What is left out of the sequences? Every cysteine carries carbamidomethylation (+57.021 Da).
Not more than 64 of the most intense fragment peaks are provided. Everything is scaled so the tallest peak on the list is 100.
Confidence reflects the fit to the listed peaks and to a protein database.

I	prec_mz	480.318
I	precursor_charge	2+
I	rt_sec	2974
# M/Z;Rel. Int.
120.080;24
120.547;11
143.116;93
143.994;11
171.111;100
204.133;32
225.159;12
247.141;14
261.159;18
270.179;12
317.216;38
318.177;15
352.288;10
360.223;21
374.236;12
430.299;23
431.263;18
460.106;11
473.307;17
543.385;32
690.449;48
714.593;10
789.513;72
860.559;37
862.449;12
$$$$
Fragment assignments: y2 (204.13), y3 (317.22), y4 (430.30), y5 (543.39), y6 (690.45), y7 (789.51), y8 (860.56), b2 (171.11), b3 (270.18), a2 (143.12), VF internal (247.14), FL internal (261.16), AVF internal (318.18), VFL internal (360.22), AVFL internal (431.26), VFLI internal (473.31), imm F (120.08)
ID: VAVFLILGK - confident
Modifications: none
Matched intensity: 87%
Observed mass: 958.621 Da

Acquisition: Proteins were subjected to digestion with trypsin. Recorded with HCD fragmentation (instrument: Orbitrap Exploris 480).